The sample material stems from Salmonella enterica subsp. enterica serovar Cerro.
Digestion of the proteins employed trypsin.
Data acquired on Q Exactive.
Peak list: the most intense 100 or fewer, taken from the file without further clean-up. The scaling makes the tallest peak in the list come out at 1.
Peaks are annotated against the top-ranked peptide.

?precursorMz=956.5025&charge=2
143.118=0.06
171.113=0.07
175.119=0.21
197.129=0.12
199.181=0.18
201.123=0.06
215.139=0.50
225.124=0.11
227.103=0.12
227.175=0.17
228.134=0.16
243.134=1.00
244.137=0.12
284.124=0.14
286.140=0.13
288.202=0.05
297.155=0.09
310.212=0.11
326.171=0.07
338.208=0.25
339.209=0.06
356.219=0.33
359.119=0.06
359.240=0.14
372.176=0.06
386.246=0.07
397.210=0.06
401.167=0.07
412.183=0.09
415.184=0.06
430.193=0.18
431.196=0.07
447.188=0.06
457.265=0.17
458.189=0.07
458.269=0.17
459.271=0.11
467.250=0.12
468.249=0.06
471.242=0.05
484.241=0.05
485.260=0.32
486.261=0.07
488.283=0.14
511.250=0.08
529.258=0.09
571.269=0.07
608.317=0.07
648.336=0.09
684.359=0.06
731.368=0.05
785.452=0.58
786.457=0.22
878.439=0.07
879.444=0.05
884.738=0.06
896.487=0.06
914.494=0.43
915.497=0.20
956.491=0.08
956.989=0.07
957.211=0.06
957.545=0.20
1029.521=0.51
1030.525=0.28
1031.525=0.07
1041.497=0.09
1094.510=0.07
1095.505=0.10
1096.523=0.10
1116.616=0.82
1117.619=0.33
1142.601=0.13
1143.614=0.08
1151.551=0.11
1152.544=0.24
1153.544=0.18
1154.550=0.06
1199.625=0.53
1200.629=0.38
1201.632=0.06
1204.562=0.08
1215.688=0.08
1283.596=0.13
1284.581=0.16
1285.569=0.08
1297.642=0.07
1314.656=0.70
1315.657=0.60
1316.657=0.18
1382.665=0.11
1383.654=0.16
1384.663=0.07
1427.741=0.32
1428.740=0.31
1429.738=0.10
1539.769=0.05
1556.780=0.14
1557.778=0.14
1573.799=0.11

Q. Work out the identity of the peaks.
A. 175.119 = y1+, 288.202 = y2+, 359.240 = y3+, 488.283 = y4+, 785.452 = y7+, 914.494 = y8+, 1029.521 = y9+, 1142.601 = y10+, 1199.625 = y11+, 1314.656 = y12+, 1427.741 = y13+, 1556.780 = y14+, 243.134 = b2+, 356.219 = b3+, 485.260 = b4+, 896.487 = y8-H2O+, 225.124 = b2-H2O+, 338.208 = b3-H2O+, 467.250 = b4-H2O+, 215.139 = a2+, 457.265 = a4+, 143.118 = internal GL-CO, 171.113 = internal GL, 199.181 = internal LL-CO, 201.123 = internal TV, 227.103 = internal EP, 227.175 = internal LL, 286.140 = internal IDG, 401.167 = internal DGLD, 415.184 = internal EIDG, 471.242 = internal LEID, 244.137 = b2+ isotope, 339.209 = b3-H2O+ isotope, 468.249 = b4-H2O+ isotope, 486.261 = b4+ isotope, 786.457 = y7+ isotope, 915.497 = y8+ isotope, 1030.525 = y9+ isotope, 1031.525 = y9+ 2nd isotope, 1143.614 = y10+ isotope, 1200.629 = y11+ isotope, 1201.632 = y11+ 2nd isotope, 1315.657 = y12+ isotope, 1316.657 = y12+ 2nd isotope, 1428.740 = y13+ isotope, 1429.738 = y13+ 2nd isotope, 1557.778 = y14+ isotope

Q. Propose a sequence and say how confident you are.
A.
1. ELLEIDGLDEPTVEALR 0.99

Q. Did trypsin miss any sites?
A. No missed cleavages.